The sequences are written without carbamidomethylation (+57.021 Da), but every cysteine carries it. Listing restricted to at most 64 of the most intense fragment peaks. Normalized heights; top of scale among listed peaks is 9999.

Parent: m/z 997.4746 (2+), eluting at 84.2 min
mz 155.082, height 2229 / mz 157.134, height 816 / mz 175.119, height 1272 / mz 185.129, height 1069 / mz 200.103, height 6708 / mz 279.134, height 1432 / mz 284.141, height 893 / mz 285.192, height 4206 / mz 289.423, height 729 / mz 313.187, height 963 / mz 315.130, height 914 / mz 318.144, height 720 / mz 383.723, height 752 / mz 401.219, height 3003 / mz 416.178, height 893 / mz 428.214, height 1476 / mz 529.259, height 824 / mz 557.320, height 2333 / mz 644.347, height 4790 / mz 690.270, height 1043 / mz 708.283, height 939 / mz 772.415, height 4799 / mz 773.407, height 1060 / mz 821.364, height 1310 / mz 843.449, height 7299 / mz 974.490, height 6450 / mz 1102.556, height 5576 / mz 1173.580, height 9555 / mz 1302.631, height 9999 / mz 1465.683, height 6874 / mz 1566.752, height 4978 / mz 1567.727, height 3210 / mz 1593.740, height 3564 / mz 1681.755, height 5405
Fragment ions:
internal AI-CO	157.134
internal AI	185.129
b3+	200.103
internal PW	284.141
a4+	285.192
b4+	313.187
y3+	401.219
b5+	428.214
b6+	529.259
y4+	557.320
y5+	644.347
y6+	772.415
b8+	821.364
y7+	843.449
y8+	974.490
y9+	1102.556
y10+	1173.580
y11+	1302.631
y12+	1465.683
y13+	1566.752
b15+	1593.740
y14+	1681.755
Leading candidate: AGAIDTYEAQMAQSRPWV
Match confidence: 99%
Formula: C87H132N24O28S
Calculated mass: 1992.9364 Da
Precursor mass error: -0.9 ppm
Matched intensity: 86%
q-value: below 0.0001
Observed mass: 1992.935 Da
Residues whose order the peaks leave open: A1-A3, P16-V18

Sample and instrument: Sample organism: Paracoccus denitrificans PD1222. Protein digestion was performed with trypsin. Instrument used: Q Exactive.